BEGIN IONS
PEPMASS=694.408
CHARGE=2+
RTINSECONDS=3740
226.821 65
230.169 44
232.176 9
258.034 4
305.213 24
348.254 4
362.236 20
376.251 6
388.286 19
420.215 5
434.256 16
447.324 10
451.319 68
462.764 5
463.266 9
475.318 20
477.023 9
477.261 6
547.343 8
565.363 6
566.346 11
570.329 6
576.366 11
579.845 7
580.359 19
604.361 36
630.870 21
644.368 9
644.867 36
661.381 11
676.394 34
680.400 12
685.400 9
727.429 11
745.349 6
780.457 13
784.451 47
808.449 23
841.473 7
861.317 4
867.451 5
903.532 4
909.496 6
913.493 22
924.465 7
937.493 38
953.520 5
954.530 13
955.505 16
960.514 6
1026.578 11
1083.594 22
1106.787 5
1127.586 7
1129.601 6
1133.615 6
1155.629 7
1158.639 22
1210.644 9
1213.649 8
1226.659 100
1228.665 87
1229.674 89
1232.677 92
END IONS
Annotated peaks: 451.32 -> y1 +K(tmtpro) | 580.36 -> y2 +E | 727.43 -> y3 +F | 784.45 -> y4 +G | 913.49 -> y5 +E | 1026.58 -> y6 +L | 362.24 -> b1 +(tmtpro)-G | 475.32 -> b2 +L | 604.36 -> b3 +E | 661.38 -> b4 +G | 808.45 -> b5 +F | 937.49 -> b6 +E | 447.32 -> a2 | 576.37 -> a3 | 780.46 -> a5 | 909.50 -> a6 | 685.40 -> parent-H2O^2 | 305.21 -> cleaved tag
Assignment: (tmtpro)-GLEGFEK(tmtpro)
Conf.: confident
Monoisotopic mass: 1386.8004 Da | Matched intensity: 31% | Bonds covered: 6 of 6 | Organism: Bdellovibrio bacteriovorus | Stretches of unproven order: none

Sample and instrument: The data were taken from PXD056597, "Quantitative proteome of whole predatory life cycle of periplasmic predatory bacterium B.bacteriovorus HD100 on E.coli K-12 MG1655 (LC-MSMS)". Sample species: Bdellovibrio bacteriovorus HD100. Conditions of this sample: strain: HD100 and K-12 MG1655; material: cell pellet; genotype: wild type; medium: Ca/HEPES buffer. enzyme=trypsin. The peptides were measured on Orbitrap Fusion Lumos.